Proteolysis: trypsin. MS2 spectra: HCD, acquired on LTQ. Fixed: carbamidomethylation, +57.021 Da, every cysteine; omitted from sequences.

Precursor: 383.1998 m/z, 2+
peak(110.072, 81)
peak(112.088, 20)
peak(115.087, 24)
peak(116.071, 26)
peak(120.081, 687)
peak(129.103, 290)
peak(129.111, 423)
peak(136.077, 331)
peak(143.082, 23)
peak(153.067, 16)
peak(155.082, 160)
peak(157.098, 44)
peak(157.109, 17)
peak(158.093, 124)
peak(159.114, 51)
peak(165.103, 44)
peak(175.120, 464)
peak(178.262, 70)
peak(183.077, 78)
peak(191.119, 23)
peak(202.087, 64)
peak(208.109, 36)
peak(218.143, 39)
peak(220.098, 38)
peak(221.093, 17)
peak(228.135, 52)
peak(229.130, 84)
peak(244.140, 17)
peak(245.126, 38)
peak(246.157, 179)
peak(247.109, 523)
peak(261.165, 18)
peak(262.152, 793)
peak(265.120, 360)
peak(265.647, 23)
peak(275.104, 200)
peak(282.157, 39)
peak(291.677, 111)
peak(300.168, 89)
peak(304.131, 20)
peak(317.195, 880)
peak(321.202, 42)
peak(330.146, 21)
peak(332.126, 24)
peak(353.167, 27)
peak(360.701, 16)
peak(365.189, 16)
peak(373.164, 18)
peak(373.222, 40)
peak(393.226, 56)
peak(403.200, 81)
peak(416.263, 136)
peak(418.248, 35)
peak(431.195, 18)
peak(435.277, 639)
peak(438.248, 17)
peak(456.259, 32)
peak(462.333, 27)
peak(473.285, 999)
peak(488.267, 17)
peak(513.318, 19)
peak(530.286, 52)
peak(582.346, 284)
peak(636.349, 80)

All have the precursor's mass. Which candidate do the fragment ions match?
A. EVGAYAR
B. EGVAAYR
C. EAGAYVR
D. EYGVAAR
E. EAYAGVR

EYGVAAR, candidate D.

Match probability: 0.99
Assignments: 112.09 imm(R-NH3); 115.09 internal AA-CO; 129.10 internal GV-CO; 136.08 imm(Y); 143.08 internal AA; 157.10 internal GV; 157.11 y1-H2O; 158.09 y1-NH3; 175.12 y1; 221.09 internal YG; 228.14 internal GVA; 229.13 y2-NH3; 246.16 y2; 265.12 a2; 275.10 b2-H2O; 300.17 y3-NH3; 317.20 y3; 332.13 b3-H2O; 416.26 y4; 431.20 b4-H2O; 456.26 y5-NH3; 473.29 y5; 636.35 y6